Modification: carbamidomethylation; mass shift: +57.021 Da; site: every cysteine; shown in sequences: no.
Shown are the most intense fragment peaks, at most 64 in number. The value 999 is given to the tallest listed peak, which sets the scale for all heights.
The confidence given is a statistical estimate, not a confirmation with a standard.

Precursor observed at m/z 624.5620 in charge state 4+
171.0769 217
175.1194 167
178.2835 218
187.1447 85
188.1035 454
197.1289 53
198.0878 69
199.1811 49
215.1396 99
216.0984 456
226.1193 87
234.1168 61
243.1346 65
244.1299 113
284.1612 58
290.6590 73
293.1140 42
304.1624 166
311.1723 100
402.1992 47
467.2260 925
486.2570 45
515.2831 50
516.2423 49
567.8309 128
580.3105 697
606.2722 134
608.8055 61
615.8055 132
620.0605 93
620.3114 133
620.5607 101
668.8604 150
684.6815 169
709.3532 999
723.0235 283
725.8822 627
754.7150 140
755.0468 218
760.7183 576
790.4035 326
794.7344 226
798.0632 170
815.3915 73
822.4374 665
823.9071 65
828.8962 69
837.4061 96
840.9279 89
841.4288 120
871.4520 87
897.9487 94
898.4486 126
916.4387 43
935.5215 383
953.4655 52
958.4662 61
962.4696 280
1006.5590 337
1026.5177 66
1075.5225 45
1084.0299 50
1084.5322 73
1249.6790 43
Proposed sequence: NTLDKDNTENTDKALLEIYER
Certainty: 0.99
Mods: none; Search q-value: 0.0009; Measured neutral mass: 2494.219 Da; Residues whose order the peaks leave open: N1-T2, D6-E9, N10-T11
Interpreted peaks: 175.1194 (y1), 187.1447 (internal TL-CO), 188.1035 (a2), 197.1289 (internal TL-H2O), 198.0878 (b2-H2O), 215.1396 (internal TL), 216.0984 (b2), 234.1168 (y3^2+), 243.1346 (internal LE), 244.1299 (internal DK), 290.6590 (y4^2+), 293.1140 (internal YE), 304.1624 (y2), 311.1723 (b3-H2O), 467.2260 (y3), 516.2423 (b9^2+), 567.8309 (y9^2+), 580.3105 (y4), 620.0605 (prec-H2O^4+), 620.3114 (prec-NH3^4+), 620.5607 (prec-NH3^4+ 13C), 684.6815 (y17^3+), 709.3532 (y5), 723.0235 (y18^3+), 760.7183 (y19^3+), 822.4374 (y6), 828.8962 (b15-NH3^2+), 837.4061 (b15^2+), 935.5215 (y7), 953.4655 (y16-H2O^2+), 958.4662 (b17^2+), 962.4696 (y16^2+), 1006.5590 (y8), 1026.5177 (y17^2+), 1075.5225 (y18-NH3^2+), 1084.0299 (y18^2+), 1084.5322 (y18^2+ 13C), 1249.6790 (y10)

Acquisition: The sample: organism: Bacillus subtilis; material: purified RNA polymerase complex; genotype: RNAP from helD and rpoE (delta) deletion strain; treatment: delta and HelD added; extract: SEC-enriched crosslinked peptides; fraction: SEC fraction 7. Digest: trypsin. MS used: Orbitrap Fusion Lumos.